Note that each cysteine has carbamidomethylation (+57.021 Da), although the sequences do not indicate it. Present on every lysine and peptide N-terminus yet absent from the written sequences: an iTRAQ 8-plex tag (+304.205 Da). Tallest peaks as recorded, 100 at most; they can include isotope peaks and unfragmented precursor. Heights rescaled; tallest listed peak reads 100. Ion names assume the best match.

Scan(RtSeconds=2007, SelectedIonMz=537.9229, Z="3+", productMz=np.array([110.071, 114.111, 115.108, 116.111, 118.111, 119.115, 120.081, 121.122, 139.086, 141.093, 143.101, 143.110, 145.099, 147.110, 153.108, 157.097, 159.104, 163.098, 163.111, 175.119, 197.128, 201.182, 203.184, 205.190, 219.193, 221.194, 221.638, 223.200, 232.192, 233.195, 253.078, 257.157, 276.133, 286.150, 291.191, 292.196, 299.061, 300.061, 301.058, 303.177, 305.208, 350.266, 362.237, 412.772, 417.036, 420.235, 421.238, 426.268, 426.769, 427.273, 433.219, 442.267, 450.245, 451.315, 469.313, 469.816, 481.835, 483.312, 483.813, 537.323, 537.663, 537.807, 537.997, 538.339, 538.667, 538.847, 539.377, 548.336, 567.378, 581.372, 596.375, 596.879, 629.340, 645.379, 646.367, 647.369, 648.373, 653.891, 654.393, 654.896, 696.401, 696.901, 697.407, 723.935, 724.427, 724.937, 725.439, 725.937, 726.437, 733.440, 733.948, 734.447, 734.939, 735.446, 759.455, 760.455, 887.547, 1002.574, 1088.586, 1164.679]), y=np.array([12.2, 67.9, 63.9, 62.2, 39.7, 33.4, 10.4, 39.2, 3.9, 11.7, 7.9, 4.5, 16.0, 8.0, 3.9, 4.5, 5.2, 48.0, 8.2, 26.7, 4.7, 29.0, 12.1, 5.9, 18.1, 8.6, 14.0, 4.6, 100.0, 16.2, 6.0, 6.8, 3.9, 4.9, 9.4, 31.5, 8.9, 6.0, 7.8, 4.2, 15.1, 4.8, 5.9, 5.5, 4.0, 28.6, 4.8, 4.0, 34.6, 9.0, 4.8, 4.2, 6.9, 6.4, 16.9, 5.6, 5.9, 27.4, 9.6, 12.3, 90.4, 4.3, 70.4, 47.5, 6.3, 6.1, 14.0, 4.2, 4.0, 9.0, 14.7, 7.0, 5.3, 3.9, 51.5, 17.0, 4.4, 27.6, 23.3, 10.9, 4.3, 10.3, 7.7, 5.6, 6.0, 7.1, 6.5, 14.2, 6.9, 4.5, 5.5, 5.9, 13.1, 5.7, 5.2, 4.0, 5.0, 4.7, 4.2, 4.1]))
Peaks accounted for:
y1 175.119
y2 303.177
b1 442.267
b1++ 221.638
b2++ 257.157
y2-NH3 286.150
H immonium 110.071
tag reporter 114.111
tag reporter 115.108
tag reporter 116.111
tag reporter 118.111
tag reporter 119.115
tag reporter 121.122
Leading candidate: HAMEMFEEQR [50%]

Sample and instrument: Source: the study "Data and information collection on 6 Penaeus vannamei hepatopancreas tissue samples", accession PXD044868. Species of origin: Penaeus vannamei. Experimental condition: material: hepatopancreas; treatment: white spot syndrome virus infection; time: 12 h post infection. Cleaved with trypsin. Which instrument? Q Exactive HF.